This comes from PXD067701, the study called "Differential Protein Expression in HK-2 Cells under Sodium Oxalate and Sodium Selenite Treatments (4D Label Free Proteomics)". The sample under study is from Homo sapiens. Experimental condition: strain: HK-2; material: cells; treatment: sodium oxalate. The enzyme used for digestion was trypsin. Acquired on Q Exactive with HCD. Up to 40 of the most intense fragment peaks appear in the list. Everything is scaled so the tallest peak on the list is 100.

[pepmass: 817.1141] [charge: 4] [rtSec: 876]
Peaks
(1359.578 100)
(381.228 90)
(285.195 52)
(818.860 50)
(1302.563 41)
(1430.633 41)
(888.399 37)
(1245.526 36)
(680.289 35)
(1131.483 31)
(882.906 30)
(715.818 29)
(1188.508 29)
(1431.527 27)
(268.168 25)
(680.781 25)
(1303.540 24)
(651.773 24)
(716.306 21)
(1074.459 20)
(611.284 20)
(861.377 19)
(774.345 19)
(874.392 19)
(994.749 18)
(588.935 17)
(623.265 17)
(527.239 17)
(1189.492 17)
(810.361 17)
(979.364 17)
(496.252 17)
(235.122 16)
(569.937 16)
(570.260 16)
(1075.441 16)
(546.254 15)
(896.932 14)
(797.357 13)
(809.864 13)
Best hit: LK(carb)TDNAGDQHGGGGGGGGGAGAAGGGGGGENYDDPHK (confidence 30%) / (carb)-LKTDNAGDQHGGGGGGGGGAGAAGGGGGGENYDDPHK (confidence 5%) / none of these (confidence 65%)
The peaks do not settle the modification site.
Measured neutral mass: 3264.427 Da
Peak assignments for the leading candidate: 235.122 is int. PH, 268.168 is b2-NH3, 285.195 is b2, 381.228 is y3, 496.252 is y4, 527.239 is b18+++, 546.254 is b19+++, 588.935 is b21+++, 611.284 is y5, 623.265 is y12++, 651.773 is y13++, 680.289 is y14++, 715.818 is y15++, 774.345 is y6, 809.864 is b19-H2O++, 810.361 is b19-NH3++, 818.860 is b19++, 874.392 is b21-NH3++, 882.906 is b21++, 888.399 is y7, 994.749 is b35+++, 1074.459 is y9, 1131.483 is y10, 1188.508 is y11, 1189.492 is b30++, 1245.526 is y12, 1302.563 is y13, 1359.578 is y14, 1430.633 is y15